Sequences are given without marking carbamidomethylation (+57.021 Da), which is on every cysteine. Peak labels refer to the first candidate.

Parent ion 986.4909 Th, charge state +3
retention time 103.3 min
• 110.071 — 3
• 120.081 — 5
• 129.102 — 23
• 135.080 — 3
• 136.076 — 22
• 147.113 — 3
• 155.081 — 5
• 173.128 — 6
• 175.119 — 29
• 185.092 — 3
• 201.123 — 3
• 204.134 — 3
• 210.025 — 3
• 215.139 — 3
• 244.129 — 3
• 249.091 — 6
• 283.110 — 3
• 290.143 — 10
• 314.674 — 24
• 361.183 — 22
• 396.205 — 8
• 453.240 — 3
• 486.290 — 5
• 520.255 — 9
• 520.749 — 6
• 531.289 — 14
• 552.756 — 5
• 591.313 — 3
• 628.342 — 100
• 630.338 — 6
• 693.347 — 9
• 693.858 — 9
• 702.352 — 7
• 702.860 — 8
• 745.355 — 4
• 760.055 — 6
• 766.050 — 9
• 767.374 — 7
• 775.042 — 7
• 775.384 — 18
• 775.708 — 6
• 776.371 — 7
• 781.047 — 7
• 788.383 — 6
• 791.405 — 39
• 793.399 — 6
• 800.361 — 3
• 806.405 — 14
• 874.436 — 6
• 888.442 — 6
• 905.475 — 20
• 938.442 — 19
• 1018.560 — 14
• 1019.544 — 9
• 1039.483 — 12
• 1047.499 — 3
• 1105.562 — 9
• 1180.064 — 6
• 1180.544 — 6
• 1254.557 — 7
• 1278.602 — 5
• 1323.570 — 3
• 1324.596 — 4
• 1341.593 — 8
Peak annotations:
175.119 y1 +R
290.143 y2 +D
361.183 y3 +A
531.289 y5 +GI
628.342 y6 +P
314.674 y6²⁺
791.405 y7 +Y
396.205 y7²⁺
938.442 y8 +M(+15.99)
1039.483 y9 +T
520.255 y9²⁺
1254.557 y12 +GGT
1341.593 y13 +S
1180.064 y22²⁺
702.860 b12²⁺
874.436 y8-CH4SO
1180.544 y11-NH3
1324.596 y13-NH3
693.858 b12-H2O²⁺
155.081 int(PG)
173.128 int(TV-CO)
201.123 int(TV)
244.129 int(KD)
249.091 int(TM(+15.99))
136.076 immonium Y
Plausible peptides:
#1 DVDIRKDLYANTVLSGGTTM(+15.99)YPGIADR (confidence 0.90)
Modified residues: oxidation on M20 | Theoretical neutral mass: 2956.4600 Da | Precursor mass error: -3.1 ppm | Explained intensity: 59% | Order taken from the database: D1-R5, K6-T12, V13-L14, G16-T18, G23-I24

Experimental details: Source species: Homo sapiens. Fragmentation technique: HCD.